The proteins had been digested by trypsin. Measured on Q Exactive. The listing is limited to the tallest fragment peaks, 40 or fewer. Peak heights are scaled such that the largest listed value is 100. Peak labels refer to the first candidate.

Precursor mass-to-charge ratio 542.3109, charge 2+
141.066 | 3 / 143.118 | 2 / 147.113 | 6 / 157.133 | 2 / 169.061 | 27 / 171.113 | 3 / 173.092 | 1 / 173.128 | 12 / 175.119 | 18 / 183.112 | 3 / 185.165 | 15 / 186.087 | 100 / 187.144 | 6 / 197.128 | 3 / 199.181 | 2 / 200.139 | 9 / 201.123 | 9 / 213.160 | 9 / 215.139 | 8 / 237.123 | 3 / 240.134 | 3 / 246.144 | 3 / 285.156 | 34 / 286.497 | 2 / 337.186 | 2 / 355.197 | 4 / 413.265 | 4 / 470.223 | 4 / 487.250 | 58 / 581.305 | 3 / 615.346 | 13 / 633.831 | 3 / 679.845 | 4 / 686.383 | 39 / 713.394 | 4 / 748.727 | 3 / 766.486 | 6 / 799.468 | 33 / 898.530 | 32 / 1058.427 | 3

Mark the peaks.
y2 +IN (246.144); y5 +PGS (487.250); y6 +K (615.346); y7 +A (686.383); y8 +I (799.468); y9 +V (898.530); b2 +GQ (186.087); b3 +V (285.156); y5-NH3 (470.223); b2-NH3 (169.061); internal SI-CO (173.128); internal SI-H2O (183.112); internal VI-CO (185.165); internal AK (200.139); internal SI (201.123); internal VI (213.160); internal PGSI (355.197)

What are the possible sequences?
{"GQVIAKPGSIN": 0.90, "GQVLAKPGSIN": 0.10}

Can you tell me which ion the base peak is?
At m/z 186.087: b2, corresponding to the first 2 residues (GQ), charge 1+.

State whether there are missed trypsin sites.
No.

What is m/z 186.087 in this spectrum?
The identity of the m/z 186.087 peak is b2: the first 2 residues (GQ), charge 1+.

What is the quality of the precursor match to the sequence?
Error -1.1 ppm vs. calculated m/z 542.3115.